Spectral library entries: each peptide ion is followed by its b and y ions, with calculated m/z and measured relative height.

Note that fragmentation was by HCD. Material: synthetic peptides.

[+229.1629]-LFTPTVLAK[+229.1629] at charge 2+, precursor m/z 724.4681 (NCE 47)
'343.254' '100' (b1+)
'490.323' '47' (b2+)
'376.276' '40' (y1+)
'447.313' '30' (y2+)
'591.370' '21' (b3+)
'560.397' '19' (y3+)
'857.566' '9' (y6+)
'789.471' '8' (b5+)
'659.465' '6' (y4+)
'760.513' '3' (y5+)
'888.539' '3' (b6+)
'958.613' '1' (y7+)

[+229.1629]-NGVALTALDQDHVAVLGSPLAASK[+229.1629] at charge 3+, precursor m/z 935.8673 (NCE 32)
'817.939' '100' (b14++)
'732.886' '99' (b12++)
'815.519' '67' (y6+)
'959.572' '66' (y8+)
'782.420' '64' (b13++)
'867.473' '56' (b15++)
'1072.656' '41' (y9+)
'1242.762' '33' (y11+)
'1327.706' '24' (b11+)
'463.308' '20' (y2+)
'902.551' '20' (y7+)
'534.345' '19' (y3+)
'924.015' '19' (b16++)
'1171.725' '17' (y10+)
'605.382' '15' (y4+)
'1084.620' '15' (b9+)
'376.276' '12' (y1+)
'684.424' '12' (b5+)
'500.303' '11' (b3+)
'856.509' '11' (b7+)
'785.472' '10' (b6+)
'571.340' '9' (b4+)
'969.593' '8' (b8+)
'952.526' '7' (b17++)
'996.042' '6' (b18++)
'1341.830' '6' (y12+)
'344.213' '5' (b1+)
'739.948' '5' (y13++)
'1212.679' '4' (b10+)
'401.235' '3' (b2+)
'408.263' '2' (y6++)
'861.491' '2' (y15++)
'1464.764' '2' (b12+)
'1101.110' '1' (b20++)
'1136.629' '1' (b21++)

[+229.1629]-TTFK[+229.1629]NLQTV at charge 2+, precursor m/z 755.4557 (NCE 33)
'646.392' '100' (b7++)
'696.916' '42' (b8++)
'582.363' '40' (b6++)
'525.821' '26' (b5++)
'331.218' '17' (b1+)
'468.800' '12' (b4++)
'432.266' '9' (b2+)
'1179.693' '6' (y8+)
'579.334' '5' (b3+)
'219.134' '4' (y2+)
'931.577' '4' (y6+)
'1078.646' '4' (y7+)
'347.193' '3' (y3+)
'1050.635' '3' (b5+)
'1163.719' '3' (b6+)
'118.086' '2' (y1+)
'936.592' '2' (b4+)
'1291.777' '1' (b7+)

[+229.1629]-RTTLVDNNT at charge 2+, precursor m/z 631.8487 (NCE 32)
'458.277' '100' (b6++)
'572.320' '42' (b8++)
'515.298' '17' (b7++)
'915.546' '16' (b6+)
'1029.589' '16' (b7+)
'800.519' '11' (b5+)
'400.763' '9' (b5++)
'701.451' '8' (b4+)
'1143.632' '5' (b8+)
'234.108' '4' (y2+)
'120.066' '3' (y1+)
'386.271' '3' (b1+)

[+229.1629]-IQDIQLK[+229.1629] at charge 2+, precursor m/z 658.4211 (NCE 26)
'586.340' '100' (b3+)
'730.502' '76' (y4+)
'343.254' '54' (b1+)
'376.276' '37' (y1+)
'973.588' '32' (y6+)
'617.418' '25' (y3+)
'471.313' '20' (b2+)
'489.360' '20' (y2+)
'699.424' '19' (b4+)
'827.482' '16' (b5+)
'845.529' '15' (y5+)
'940.567' '13' (b6+)

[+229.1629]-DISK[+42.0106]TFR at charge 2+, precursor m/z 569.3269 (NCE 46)
'175.119' '100' (y1+)
'345.197' '92' (b1+)
'458.281' '31' (b2+)
'545.313' '29' (b3+)
'793.457' '29' (y6+)
'322.187' '18' (y2+)
'715.419' '14' (b4+)
'680.373' '8' (y5+)
'423.235' '7' (y3+)
'816.466' '4' (b5+)
'408.737' '3' (b5++)
'593.341' '3' (y4+)